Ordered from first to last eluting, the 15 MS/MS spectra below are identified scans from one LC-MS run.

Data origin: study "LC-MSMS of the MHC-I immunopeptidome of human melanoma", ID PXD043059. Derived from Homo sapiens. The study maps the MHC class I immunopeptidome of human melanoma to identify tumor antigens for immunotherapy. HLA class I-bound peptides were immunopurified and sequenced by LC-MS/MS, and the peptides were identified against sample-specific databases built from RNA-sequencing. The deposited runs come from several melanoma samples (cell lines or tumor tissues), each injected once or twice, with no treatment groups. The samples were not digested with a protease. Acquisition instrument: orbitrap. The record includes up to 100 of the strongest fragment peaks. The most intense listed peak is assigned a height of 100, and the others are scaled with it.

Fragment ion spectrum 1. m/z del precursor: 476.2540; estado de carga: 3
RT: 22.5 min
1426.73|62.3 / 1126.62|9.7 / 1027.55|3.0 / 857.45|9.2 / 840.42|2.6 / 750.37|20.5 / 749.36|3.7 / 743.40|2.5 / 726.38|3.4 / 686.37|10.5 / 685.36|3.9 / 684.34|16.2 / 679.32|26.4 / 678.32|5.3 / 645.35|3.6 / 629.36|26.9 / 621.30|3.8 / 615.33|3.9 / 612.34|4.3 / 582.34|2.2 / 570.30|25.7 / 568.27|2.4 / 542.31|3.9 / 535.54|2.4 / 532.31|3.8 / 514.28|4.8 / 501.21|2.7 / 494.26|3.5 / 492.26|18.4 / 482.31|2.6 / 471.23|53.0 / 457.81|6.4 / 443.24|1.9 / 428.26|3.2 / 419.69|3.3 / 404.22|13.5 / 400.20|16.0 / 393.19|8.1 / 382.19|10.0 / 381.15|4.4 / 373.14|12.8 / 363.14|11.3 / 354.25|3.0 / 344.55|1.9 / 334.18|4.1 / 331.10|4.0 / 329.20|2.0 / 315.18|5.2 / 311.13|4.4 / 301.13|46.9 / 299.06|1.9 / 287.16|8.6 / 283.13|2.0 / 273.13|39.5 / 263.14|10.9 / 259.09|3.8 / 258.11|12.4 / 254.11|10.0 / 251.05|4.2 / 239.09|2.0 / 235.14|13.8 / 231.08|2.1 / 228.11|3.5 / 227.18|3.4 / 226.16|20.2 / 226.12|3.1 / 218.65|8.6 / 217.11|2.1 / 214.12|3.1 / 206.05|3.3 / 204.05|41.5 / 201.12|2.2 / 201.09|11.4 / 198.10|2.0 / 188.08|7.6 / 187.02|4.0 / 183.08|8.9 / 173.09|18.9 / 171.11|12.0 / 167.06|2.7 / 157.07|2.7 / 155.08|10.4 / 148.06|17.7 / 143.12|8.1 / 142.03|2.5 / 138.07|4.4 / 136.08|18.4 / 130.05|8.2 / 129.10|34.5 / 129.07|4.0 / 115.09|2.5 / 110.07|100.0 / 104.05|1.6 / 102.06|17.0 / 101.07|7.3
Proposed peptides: {"HYVAVNNPKKQE": 0.99}
Explained peaks:
immonium Q	101.07
immonium E	102.06
immonium H	110.07
y1-H2O+	130.05
immonium Y	136.08
internal VA-CO	143.12
y1+	148.06
internal VA	171.11
internal VN	214.12
internal PK	226.16
internal YV-CO	235.14
y2-H2O+	258.11
y2-NH3+	259.09
internal YV	263.14
a2+	273.13
b2+	301.13
y5++	315.18
internal YVA	334.18
internal PKK	354.25
b3-H2O+	382.19
b3+	400.20
y3+	404.22
b4+	471.23
internal PKKQ	482.31
y9++	514.28
y4+	532.31
a5+	542.31
b5+	570.30
y5-NH3+	612.34
y5+	629.36
y11++	645.35
b6+	684.34
y6-NH3+	726.38
y6+	743.40
y7-NH3+	840.42
y7+	857.45
y9+	1027.55
y10+	1126.62

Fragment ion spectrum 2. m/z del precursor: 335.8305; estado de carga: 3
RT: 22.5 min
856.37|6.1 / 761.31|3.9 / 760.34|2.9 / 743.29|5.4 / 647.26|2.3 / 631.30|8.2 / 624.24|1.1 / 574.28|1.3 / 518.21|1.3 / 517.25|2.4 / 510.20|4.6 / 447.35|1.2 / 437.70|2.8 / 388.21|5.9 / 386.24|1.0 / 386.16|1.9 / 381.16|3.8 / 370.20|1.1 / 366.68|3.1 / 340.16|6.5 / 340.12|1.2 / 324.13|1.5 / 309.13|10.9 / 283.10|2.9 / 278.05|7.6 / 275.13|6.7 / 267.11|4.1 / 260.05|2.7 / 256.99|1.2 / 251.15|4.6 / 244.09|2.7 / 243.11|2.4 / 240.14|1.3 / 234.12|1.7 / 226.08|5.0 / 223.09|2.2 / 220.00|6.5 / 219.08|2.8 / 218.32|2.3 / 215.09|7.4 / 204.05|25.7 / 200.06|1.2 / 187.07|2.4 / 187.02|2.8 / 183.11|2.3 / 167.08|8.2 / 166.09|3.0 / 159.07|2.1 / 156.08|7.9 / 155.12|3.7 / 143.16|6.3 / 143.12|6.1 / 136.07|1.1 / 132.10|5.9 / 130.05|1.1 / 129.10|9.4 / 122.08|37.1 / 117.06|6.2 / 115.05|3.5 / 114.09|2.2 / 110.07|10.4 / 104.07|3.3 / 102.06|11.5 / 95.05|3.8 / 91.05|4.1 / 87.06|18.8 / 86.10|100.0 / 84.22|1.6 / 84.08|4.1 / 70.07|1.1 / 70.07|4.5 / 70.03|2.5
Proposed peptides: {"IHHEGGENI": 0.99}
Explained peaks:
immonium L/I	86.10
immonium N	87.06
immonium E	102.06
immonium H	110.07
y1-H2O+	114.09
y1+	132.10
internal EGG-H2O	226.08
internal EGG	244.09
b2+	251.15
internal HEG	324.13
b3-H2O+	370.20
b3+	388.21
b8++	437.70
b4+	517.25
b5+	574.28
b6+	631.30
b7+	760.34
b8-H2O+	856.37

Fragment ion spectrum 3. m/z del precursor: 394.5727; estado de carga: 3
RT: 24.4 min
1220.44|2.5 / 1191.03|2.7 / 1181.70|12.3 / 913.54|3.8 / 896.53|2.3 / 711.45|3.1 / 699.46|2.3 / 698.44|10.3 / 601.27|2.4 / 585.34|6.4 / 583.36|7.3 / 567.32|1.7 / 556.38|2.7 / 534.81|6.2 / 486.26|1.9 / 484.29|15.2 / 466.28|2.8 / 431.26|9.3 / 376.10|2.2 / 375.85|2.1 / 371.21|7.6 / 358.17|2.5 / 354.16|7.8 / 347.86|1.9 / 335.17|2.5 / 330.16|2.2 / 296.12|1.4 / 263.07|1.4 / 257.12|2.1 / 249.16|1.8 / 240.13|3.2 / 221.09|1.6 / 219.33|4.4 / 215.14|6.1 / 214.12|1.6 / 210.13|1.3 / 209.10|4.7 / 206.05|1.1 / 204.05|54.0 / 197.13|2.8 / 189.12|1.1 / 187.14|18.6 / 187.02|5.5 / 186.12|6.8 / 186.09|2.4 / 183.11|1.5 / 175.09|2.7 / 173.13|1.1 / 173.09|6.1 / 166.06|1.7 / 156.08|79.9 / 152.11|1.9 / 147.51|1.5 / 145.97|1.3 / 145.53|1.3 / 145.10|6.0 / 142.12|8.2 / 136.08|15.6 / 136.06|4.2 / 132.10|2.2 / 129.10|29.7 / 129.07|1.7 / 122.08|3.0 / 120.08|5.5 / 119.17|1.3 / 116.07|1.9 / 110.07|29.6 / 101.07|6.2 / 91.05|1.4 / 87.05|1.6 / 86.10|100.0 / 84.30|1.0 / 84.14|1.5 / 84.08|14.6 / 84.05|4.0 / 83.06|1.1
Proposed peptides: {"ITAGQKVISKH": 0.99}
Explained peaks:
immonium Q-NH3	84.05
immonium K-NH3	84.08
immonium L/I	86.10
immonium Q	101.07
immonium H	110.07
internal AG	129.07
internal TA-CO	145.10
y1+	156.08
internal TA	173.09
internal GQ	186.09
a2+	187.14
b2-H2O+	197.13
b2+	215.14
internal AGQ	257.12
internal TAGQ	358.17
y3+	371.21
y4-H2O+	466.28
y4+	484.29
y10++	534.81
y5+	583.36
y6+	711.45
y8+	896.53
precursor+	1181.70

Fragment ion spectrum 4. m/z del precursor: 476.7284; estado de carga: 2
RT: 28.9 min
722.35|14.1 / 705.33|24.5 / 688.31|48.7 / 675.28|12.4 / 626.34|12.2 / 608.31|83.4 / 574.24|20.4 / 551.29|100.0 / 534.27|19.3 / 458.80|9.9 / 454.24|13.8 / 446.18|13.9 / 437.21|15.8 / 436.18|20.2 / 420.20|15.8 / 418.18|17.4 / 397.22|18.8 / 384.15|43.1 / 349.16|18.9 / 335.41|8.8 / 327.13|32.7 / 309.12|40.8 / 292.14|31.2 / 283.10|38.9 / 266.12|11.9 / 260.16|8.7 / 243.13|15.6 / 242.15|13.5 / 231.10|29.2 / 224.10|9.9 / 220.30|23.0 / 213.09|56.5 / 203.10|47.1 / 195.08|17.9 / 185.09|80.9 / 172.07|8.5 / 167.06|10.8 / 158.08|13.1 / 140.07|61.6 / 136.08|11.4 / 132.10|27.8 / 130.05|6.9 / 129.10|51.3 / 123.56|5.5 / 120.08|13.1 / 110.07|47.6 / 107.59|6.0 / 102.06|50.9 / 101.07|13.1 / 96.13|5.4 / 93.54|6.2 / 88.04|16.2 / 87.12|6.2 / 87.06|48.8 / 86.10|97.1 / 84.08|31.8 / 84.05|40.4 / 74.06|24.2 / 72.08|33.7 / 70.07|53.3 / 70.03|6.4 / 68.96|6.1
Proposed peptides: {"ETNGPGHQL": 0.99}
Explained peaks:
immonium P	70.07
immonium T	74.06
immonium E-H2O	84.05
immonium L/I	86.10
immonium N	87.06
immonium Q	101.07
a1+	102.06
immonium H	110.07
y1+	132.10
internal NG	172.07
a2+	203.10
b2-H2O+	213.09
b2+	231.10
y2-H2O+	242.15
y2-NH3+	243.13
y2+	260.16
internal HQ	266.12
internal PGH	292.14
b3-H2O+	327.13
internal GPGH	349.16
b4-H2O+	384.15
y3+	397.22
internal PGHQ	420.20
y4-NH3+	437.21
y4+	454.24
y5-NH3+	534.27
y5+	551.29
y6+	608.31
b7-H2O+	675.28
y7-NH3+	705.33

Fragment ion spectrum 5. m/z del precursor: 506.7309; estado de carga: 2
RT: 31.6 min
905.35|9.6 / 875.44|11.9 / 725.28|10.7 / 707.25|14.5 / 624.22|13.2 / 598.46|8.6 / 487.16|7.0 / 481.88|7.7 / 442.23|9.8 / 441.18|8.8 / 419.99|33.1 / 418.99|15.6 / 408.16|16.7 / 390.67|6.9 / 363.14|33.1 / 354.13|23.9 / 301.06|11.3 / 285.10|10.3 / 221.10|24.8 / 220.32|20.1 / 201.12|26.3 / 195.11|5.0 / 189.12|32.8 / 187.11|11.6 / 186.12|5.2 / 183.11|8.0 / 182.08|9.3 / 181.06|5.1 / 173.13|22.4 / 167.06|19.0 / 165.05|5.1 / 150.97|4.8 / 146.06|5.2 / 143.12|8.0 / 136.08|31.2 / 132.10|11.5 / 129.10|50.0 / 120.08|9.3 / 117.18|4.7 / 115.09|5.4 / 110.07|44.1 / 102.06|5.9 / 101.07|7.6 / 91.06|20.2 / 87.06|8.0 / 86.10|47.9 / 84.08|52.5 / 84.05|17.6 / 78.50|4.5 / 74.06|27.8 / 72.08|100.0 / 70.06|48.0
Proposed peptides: {"M(+15.99)HSDHTVGL": 0.99}
Explained peaks:
immonium V	72.08
immonium T	74.06
immonium L/I	86.10
immonium H	110.07
y1+	132.10
y2+	189.12
b2-CH4SO+	221.10
b2+	285.10
b6-H2O++	354.13
b6++	363.14
b8++	441.18
b4+	487.16
b5+	624.22
b6-H2O+	707.25
b6+	725.28

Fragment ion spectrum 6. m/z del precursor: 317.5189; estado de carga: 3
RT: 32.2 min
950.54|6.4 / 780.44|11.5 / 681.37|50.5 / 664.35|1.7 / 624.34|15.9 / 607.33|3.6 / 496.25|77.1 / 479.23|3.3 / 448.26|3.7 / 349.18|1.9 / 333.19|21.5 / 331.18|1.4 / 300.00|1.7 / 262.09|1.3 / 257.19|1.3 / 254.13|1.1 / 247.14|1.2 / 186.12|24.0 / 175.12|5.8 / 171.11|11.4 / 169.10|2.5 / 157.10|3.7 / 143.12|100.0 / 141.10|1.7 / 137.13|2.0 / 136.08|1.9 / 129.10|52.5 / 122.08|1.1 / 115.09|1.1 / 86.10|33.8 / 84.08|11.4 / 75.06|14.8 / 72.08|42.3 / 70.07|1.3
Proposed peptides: {"GIVGKYGTR": 0.99}
Explained peaks:
immonium V	72.08
immonium K-NH3	84.08
immonium L/I	86.10
internal VG-CO	129.10
immonium Y	136.08
a2+	143.12
internal VG	157.10
b2+	171.11
y1+	175.12
internal GK	186.12
y3+	333.19
internal GKY	349.18
internal VGKY	448.26
y4-NH3+	479.23
y4+	496.25
y5-NH3+	607.33
y5+	624.34
y6+	681.37
y7+	780.44
precursor+	950.54

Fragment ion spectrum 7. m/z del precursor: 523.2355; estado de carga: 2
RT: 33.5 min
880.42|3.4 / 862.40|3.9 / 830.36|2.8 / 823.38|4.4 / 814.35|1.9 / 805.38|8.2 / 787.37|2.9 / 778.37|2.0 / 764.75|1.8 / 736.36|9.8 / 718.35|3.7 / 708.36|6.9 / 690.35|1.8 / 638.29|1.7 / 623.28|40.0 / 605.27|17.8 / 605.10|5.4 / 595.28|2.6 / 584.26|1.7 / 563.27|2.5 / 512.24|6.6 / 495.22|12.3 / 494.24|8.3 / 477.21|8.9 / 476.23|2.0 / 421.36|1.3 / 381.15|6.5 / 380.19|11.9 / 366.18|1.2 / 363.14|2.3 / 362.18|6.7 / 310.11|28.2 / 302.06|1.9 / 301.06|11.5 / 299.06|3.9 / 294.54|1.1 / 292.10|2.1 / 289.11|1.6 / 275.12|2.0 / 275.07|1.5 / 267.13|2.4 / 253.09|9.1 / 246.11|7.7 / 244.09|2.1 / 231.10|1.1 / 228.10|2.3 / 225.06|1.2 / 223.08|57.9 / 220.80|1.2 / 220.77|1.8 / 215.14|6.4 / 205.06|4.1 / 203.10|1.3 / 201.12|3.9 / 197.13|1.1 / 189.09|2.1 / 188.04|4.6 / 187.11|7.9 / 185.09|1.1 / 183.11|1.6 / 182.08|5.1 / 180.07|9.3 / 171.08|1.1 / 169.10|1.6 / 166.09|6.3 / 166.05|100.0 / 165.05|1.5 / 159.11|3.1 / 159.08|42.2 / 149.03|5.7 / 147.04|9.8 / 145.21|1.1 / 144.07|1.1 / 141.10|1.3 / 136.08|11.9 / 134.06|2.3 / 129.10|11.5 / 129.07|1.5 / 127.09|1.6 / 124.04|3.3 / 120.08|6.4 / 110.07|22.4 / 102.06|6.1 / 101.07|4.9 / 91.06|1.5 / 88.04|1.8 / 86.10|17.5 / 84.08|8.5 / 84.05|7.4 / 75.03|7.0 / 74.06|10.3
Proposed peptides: {"EIHDQISGM(+15.99)": 0.99}
Explained peaks:
immonium E-H2O	84.05
immonium L/I	86.10
immonium D	88.04
immonium Q	101.07
a1+	102.06
immonium H	110.07
y2-CH4SO+	159.08
y1+	166.05
internal IS-H2O	183.11
internal IS	201.12
y2-H2O+	205.06
a2+	215.14
y2+	223.08
internal DQ	244.09
y3-CH4SO+	246.11
internal HD	253.09
y3-H2O+	292.10
y3+	310.11
b3-H2O+	362.18
b3+	380.19
internal HDQ	381.15
b4-H2O+	477.21
internal IHDQ	494.24
b4+	495.22
a5+	595.28
b5-H2O+	605.27
b5+	623.28
a6+	708.36
b6-H2O+	718.35
b6+	736.36
b7-H2O+	805.38
b8-H2O+	862.40
b8+	880.42

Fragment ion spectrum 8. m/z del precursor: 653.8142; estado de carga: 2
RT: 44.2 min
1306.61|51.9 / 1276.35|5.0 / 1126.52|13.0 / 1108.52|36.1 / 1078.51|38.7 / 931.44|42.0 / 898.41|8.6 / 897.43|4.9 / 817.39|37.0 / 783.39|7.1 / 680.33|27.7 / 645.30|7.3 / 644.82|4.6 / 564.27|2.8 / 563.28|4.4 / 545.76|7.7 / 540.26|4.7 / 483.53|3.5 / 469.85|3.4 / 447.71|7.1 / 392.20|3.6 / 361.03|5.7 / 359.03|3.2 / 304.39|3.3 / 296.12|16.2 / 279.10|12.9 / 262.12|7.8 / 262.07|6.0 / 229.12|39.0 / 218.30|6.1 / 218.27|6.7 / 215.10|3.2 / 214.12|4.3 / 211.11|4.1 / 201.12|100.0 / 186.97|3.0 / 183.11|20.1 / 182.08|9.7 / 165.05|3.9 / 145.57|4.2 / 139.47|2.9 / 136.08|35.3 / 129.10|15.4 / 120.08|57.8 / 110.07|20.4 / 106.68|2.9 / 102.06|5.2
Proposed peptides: {"EVFNHREVNY": 0.99}
Explained peaks:
a1+	102.06
immonium H	110.07
immonium F	120.08
immonium Y	136.08
y1+	182.08
a2+	201.12
b2-H2O+	211.11
internal VN	214.12
b2+	229.12
internal FN	262.12
y2-NH3+	279.10
y2+	296.12
b6++	392.20
b7-H2O++	447.71
b9++	563.28
precursor-NH3++	645.30
y5+	680.33
b6+	783.39
y6+	817.39
y7+	931.44
y8+	1078.51
b9-NH3+	1108.52
precursor+	1306.61

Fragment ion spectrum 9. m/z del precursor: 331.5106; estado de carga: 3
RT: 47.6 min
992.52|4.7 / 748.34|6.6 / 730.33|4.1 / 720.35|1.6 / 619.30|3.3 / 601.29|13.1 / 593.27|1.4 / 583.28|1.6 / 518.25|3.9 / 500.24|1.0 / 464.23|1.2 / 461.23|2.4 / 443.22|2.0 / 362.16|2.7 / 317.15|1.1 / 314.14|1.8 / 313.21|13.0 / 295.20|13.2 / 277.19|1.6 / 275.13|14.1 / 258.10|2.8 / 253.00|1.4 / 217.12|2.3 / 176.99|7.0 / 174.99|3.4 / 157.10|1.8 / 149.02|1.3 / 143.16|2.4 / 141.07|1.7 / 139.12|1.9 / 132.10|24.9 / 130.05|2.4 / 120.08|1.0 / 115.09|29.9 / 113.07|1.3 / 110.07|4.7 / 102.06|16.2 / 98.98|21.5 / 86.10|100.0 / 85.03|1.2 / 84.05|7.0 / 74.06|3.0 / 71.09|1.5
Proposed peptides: {"HHSVGTELL": 0.99}
Explained peaks:
immonium T	74.06
immonium E-H2O	84.05
immonium L/I	86.10
immonium E	102.06
immonium H	110.07
y1+	132.10
internal VG	157.10
b2+	275.13
b3+	362.16
b4-H2O+	443.22
b4+	461.23
b5-H2O+	500.24
b5+	518.25
b6-H2O+	601.29
b6+	619.30
b7-H2O+	730.33
b7+	748.34
precursor+	992.52

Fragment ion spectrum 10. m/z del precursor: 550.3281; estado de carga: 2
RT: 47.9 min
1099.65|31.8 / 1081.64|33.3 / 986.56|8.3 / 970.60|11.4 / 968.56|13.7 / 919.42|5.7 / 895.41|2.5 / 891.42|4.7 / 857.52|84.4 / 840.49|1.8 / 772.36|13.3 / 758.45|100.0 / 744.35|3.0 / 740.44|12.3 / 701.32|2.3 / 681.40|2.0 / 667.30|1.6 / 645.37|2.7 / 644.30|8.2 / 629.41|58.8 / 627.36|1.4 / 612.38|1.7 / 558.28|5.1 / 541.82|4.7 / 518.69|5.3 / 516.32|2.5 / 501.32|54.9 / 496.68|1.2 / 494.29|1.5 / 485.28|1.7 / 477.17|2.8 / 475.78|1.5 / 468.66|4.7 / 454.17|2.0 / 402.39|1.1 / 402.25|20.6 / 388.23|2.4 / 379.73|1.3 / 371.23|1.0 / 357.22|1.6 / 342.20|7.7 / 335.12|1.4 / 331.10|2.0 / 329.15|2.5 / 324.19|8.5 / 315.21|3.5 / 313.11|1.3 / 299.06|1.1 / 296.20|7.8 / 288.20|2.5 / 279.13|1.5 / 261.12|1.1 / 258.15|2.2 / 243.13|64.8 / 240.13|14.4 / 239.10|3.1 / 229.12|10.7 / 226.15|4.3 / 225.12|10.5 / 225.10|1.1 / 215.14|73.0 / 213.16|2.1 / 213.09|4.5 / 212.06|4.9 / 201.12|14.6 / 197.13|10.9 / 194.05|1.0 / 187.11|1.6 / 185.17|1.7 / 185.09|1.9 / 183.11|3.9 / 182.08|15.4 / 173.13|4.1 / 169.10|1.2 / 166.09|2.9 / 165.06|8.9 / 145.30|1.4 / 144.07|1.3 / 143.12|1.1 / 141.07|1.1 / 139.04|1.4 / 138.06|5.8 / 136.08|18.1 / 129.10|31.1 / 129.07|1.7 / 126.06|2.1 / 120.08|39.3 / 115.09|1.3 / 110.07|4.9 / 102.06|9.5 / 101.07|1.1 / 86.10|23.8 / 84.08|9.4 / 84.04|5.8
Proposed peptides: {"ELVEKVNRL": 0.99}
Explained peaks:
immonium E-H2O	84.04
immonium K-NH3	84.08
immonium L/I	86.10
a1+	102.06
internal LV-CO	185.17
internal VE-CO	201.12
internal LV	213.16
a2+	215.14
b2-H2O+	225.12
internal VE	229.12
internal EK-H2O	240.13
b2+	243.13
internal EK	258.15
y2+	288.20
y5++	315.21
b3-H2O+	324.19
b3+	342.20
internal VEK	357.22
y6++	379.73
y3+	402.25
b8-H2O++	475.78
y4+	501.32
y5-NH3+	612.38
y5+	629.41
y6-H2O+	740.44
y6+	758.45
y7-NH3+	840.49
y7+	857.52
b8+	968.56
y8+	970.60
precursor+	1099.65

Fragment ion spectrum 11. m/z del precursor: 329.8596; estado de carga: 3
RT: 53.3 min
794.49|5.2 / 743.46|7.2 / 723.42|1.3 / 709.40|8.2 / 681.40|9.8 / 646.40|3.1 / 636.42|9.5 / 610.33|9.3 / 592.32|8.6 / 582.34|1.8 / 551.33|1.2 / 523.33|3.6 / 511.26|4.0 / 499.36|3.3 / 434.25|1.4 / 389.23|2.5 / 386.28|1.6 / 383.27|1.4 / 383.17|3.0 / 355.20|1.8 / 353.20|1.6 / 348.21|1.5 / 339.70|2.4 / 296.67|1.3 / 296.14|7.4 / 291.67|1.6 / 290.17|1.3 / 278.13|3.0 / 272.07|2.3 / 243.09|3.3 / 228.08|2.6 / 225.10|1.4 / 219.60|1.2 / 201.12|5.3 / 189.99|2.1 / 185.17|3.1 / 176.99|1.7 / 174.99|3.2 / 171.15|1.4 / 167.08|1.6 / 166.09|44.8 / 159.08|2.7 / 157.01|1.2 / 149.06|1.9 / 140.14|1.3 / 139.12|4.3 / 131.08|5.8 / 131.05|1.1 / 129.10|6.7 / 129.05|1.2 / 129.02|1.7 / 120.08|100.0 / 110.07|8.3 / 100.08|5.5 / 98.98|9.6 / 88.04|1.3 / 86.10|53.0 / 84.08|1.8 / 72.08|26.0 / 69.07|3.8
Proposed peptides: {"SAHSKVVIF": 0.99}
Explained peaks:
immonium V	72.08
immonium K-NH3	84.08
immonium L/I	86.10
immonium H	110.07
immonium F	120.08
a2+	131.08
b2+	159.08
y1+	166.09
internal HS	225.10
b3-H2O+	278.13
b3+	296.14
b6-H2O++	296.67
internal HSK	353.20
b7++	355.20
b4+	383.17
b5+	511.26
b6-H2O+	592.32
b6+	610.33
b7+	709.40

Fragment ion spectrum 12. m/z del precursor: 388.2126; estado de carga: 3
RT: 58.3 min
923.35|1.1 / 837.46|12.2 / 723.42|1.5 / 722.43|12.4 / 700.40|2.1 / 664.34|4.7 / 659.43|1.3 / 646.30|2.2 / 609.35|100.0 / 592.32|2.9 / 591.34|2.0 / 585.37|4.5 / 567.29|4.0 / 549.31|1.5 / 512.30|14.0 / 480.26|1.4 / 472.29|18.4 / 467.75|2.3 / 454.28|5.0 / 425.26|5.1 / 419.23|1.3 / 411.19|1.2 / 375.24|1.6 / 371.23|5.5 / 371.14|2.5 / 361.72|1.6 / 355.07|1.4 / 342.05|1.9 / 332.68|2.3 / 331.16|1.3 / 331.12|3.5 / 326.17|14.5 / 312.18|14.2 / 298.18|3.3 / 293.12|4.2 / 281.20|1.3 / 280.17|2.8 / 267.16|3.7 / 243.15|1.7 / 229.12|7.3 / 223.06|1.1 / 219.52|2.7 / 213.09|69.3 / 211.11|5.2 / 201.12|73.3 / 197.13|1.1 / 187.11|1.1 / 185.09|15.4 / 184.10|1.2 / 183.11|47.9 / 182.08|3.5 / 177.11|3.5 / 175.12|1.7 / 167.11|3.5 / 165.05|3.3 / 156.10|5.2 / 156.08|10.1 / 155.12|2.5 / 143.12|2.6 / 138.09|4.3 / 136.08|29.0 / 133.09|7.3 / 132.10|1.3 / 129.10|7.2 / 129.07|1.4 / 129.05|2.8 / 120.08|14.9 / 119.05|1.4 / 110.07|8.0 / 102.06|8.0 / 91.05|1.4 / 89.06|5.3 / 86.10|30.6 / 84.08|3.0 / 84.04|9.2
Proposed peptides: {"DPIDIPSHRL": 0.99}
Explained peaks:
immonium L/I	86.10
immonium H	110.07
y1+	132.10
a2+	185.09
internal ID-CO	201.12
b2+	213.09
internal ID	229.12
a3+	298.18
b3+	326.17
y6++	361.72
y7++	419.23
y3+	425.26
y4+	512.30
y5-H2O+	591.34
y5-NH3+	592.32
y5+	609.35
y6+	722.43
y7+	837.46

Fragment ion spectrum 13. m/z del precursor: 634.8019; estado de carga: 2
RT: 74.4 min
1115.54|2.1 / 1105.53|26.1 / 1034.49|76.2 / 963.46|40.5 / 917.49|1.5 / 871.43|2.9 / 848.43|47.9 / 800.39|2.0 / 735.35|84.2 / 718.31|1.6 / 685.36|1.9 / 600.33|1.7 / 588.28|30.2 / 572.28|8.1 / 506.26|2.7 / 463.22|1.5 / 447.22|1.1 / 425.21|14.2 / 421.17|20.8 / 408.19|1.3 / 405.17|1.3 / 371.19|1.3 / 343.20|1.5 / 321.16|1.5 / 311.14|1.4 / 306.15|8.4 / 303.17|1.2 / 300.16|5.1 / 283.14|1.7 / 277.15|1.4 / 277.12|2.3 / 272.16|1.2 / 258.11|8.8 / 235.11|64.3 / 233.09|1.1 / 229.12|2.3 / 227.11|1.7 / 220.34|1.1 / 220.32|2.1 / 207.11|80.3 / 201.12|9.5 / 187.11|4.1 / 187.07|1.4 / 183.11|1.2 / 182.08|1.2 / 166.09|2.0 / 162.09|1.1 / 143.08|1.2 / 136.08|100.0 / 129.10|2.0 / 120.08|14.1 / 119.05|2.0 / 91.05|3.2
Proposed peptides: {"YAADIFYSRY": 0.99}
Explained peaks:
immonium F	120.08
immonium Y	136.08
internal AA	143.08
y1+	182.08
internal AD	187.07
internal DI-CO	201.12
a2+	207.11
internal DI	229.12
b2+	235.11
internal AAD	258.11
internal ADI	300.16
b3+	306.15
y2-NH3+	321.16
internal AADI	371.19
y3-NH3+	408.19
b4+	421.17
y3+	425.21
y4+	588.28
y5-NH3+	718.31
y5+	735.35
y6+	848.43
y7+	963.46
y8+	1034.49
y9+	1105.53

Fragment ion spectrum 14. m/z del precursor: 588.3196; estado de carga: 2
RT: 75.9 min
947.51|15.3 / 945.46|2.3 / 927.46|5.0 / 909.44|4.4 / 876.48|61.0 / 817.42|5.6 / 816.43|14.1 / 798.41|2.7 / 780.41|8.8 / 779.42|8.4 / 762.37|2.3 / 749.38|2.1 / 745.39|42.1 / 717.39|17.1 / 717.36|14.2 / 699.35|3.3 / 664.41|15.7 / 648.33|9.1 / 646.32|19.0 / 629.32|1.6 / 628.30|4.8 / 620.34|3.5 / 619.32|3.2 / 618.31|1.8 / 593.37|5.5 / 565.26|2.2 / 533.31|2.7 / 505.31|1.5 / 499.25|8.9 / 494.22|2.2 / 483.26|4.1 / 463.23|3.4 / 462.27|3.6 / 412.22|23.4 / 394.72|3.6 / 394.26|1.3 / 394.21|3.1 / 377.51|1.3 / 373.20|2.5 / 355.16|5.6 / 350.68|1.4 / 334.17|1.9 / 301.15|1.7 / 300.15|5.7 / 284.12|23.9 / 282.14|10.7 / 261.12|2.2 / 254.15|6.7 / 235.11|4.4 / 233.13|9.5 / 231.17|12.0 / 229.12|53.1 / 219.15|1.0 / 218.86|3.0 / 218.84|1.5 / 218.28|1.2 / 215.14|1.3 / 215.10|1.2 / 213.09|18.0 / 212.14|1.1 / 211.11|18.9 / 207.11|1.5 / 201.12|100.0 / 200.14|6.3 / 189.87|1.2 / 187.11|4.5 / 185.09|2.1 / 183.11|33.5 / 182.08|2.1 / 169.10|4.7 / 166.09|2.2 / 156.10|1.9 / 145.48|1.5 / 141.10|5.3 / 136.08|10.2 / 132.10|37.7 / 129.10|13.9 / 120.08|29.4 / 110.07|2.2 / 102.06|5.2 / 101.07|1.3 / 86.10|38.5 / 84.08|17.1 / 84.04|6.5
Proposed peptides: {"EVAPDAKSFVL": 0.99}
Explained peaks:
immonium E-H2O	84.04
immonium K-NH3	84.08
immonium L/I	86.10
a1+	102.06
immonium F	120.08
y1+	132.10
internal AP-CO	141.10
internal AP	169.10
internal PD-CO	185.09
internal AK	200.14
a2+	201.12
internal SF-CO	207.11
b2-H2O+	211.11
internal PD	213.09
b2+	229.12
y2+	231.17
internal SF	235.11
b3-H2O+	282.14
internal APD	284.12
b3+	300.15
internal SFV	334.17
internal APDA	355.16
internal PDAK	412.22
internal KSFV	462.27
b5-H2O+	494.22
internal PDAKS	499.25
b6-H2O+	565.26
y5+	593.37
internal PDAKSF	646.32
y6+	664.41
y7+	779.42
b8+	798.41
y8+	876.48
b9-H2O+	927.46
b9+	945.46
y9+	947.51

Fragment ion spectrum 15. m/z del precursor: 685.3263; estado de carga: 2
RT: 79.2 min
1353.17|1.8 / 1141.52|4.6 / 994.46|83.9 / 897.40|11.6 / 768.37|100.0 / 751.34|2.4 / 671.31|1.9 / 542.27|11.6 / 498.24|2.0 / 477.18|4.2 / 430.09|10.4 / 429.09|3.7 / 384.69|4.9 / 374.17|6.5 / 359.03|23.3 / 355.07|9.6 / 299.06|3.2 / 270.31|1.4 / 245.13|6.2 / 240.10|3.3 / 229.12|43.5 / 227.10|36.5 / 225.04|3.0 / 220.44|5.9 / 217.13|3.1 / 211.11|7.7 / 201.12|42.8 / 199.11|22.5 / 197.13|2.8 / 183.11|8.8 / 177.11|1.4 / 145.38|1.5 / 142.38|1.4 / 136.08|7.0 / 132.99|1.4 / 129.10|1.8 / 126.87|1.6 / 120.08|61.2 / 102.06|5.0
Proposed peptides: {"EVFPEPEGRYF": 0.99}
Explained peaks:
a1+	102.06
immonium F	120.08
immonium Y	136.08
internal PE-CO	199.11
a2+	201.12
b2-H2O+	211.11
internal FP-CO	217.13
internal PE	227.10
b2+	229.12
internal FP	245.13
internal FPE	374.17
y6++	384.69
y4+	542.27
y5+	671.31
y6-NH3+	751.34
y6+	768.37
y7+	897.40
y8+	994.46
y9+	1141.52